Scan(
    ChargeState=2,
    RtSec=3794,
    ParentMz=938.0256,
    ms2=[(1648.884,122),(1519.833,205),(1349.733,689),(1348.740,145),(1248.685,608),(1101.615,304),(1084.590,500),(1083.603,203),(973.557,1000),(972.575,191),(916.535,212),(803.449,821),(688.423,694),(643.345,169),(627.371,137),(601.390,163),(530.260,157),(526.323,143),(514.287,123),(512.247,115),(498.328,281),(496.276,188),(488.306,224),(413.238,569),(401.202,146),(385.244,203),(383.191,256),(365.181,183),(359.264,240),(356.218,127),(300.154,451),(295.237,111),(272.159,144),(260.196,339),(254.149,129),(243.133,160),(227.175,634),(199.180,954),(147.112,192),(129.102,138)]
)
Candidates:
1) LIEGLTFQGLN(deam)SLEVLK - very strong, 99%
Elemental formula: C86H143N19O27; Matched intensity: 87%; Bonds covered: 15 of 16; Species: Homo sapiens; Neutral mass: 1874.037 Da
Fragment matches: y9 (973.557); a2 (199.180); y7 (803.449); y6 (688.423); y12 (1349.733); b2 (227.175); y11 (1248.685); b4 (413.238); y10-NH3 (1084.590); IEG internal (300.154); y2 (260.196); y10 (1101.615); a5 (498.328); y3 (359.264); y4 (488.306); y8 (916.535); y14 (1519.833); y10-H2O (1083.603); a4 (385.244); y1 (147.112); y5 (601.390); IE internal (243.133); EGLT internal (401.202); GLT internal (272.159); b5 (526.323); y1-H2O (129.102); b6 (627.371); GLT-H2O internal (254.149); b3 (356.218); y15 (1648.884)

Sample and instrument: The sample comes from Homo sapiens. Protein digestion was performed with trypsin. Fragmentation was carried out by HCD.